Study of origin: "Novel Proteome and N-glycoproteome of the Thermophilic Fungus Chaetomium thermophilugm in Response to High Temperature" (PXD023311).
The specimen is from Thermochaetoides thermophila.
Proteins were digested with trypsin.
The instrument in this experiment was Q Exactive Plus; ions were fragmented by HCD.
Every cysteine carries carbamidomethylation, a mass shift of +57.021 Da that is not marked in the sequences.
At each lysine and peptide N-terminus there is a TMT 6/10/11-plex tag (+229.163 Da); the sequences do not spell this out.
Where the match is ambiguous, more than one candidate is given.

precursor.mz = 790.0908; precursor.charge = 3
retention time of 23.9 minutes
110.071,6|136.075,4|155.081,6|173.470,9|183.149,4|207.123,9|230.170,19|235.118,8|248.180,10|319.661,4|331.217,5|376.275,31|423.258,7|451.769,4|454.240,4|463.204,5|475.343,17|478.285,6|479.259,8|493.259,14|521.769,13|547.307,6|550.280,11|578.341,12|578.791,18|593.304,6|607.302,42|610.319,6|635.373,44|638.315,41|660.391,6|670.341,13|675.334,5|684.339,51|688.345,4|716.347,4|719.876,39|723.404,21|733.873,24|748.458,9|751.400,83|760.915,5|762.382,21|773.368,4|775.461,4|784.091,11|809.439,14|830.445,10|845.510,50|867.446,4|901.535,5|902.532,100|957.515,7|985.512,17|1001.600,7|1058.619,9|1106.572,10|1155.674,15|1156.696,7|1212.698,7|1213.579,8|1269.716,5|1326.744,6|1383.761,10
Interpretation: TFCIPHGGGGPGVGPICVK [0.99]
Modifications: only the fixed ones
Mass error: -3.9 ppm
Explained intensity: 84%
Backbone bonds with an ion: 18 of 18
Organism: Chaetomium thermophilum
Observed mass: 2367.251 Da
Order not fixed by the main ion series: none
Ions assigned:
y1: 376.28
y2: 475.34
y3: 635.37
y4: 748.46
y5: 845.51
y5²⁺: 423.26
y6: 902.53
y6²⁺: 451.77
y7: 1001.60
y8: 1058.62
y9: 1155.67
y9²⁺: 578.34
y10: 1212.70
y11: 1269.72
y12: 1326.74
y13: 1383.76
y14²⁺: 760.92
y15²⁺: 809.44
b1: 331.22
b2: 478.29
b3: 638.32
b4: 751.40
b6: 985.51
b6²⁺: 493.26
b7²⁺: 521.77
b8²⁺: 550.28
b9²⁺: 578.79
b10²⁺: 607.30
b12²⁺: 684.34
b13²⁺: 733.87
b14²⁺: 762.38
b16²⁺: 867.45
b5-H2O: 830.45
b12-H2O²⁺: 675.33
a3: 610.32
a4: 723.40
a6: 957.52
p-H2O³⁺: 784.09
int GP: 155.08
int PH-CO: 207.12
int PH: 235.12
int PHGGGG: 463.20
imm(H): 110.07
cleaved tag: 230.17